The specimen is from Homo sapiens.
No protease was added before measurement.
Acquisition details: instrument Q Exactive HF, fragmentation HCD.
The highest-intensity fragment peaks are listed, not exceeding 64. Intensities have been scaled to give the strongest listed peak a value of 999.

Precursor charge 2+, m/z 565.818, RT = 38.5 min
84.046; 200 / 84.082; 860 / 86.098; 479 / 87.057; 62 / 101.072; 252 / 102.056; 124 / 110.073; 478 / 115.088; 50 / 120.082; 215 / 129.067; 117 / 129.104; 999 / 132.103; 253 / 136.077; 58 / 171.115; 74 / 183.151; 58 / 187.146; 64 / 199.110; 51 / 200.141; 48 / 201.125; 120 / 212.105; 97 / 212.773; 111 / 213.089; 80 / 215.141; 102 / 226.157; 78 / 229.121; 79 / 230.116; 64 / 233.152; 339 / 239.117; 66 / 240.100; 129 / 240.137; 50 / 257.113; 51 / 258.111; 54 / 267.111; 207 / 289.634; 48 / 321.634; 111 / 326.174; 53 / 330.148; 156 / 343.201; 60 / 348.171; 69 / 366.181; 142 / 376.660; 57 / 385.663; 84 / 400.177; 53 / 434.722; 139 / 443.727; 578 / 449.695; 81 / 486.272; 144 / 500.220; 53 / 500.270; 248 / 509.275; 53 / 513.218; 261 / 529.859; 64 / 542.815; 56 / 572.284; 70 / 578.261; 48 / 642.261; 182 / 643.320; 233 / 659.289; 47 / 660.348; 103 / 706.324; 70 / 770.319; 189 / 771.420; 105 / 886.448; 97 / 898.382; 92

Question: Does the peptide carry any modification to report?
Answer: No.

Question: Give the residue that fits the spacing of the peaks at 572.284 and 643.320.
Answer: The two peaks differ by 71.036; this matches alanine (A), residue mass 71.037.

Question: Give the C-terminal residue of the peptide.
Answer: Leucine or isoleucine, L/I.

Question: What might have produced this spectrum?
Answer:
1. RESQAAKDLL (99%)

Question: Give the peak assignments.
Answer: 84.082 [Imm-K-NH3], 443.727 [b8(2+)], 86.098 [Imm-L/I], 132.103 [y1], 101.072 [Imm-Q], 500.270 [b9(2+)], 643.320 [b6], 84.046 [Imm-E-H2O], 434.722 [b8-H2O(2+)], 102.056 [Imm-E], 771.420 [b7], 886.448 [b8], 572.284 [b5]
Looks chimeric with: HEVM[+15.9949]EQQTL [z=2] - 233.152 [y2], 267.111 [b2], 366.181 [b3], 513.218 [b4], 642.261 [b5], 770.319 [b6], 898.382 [b7]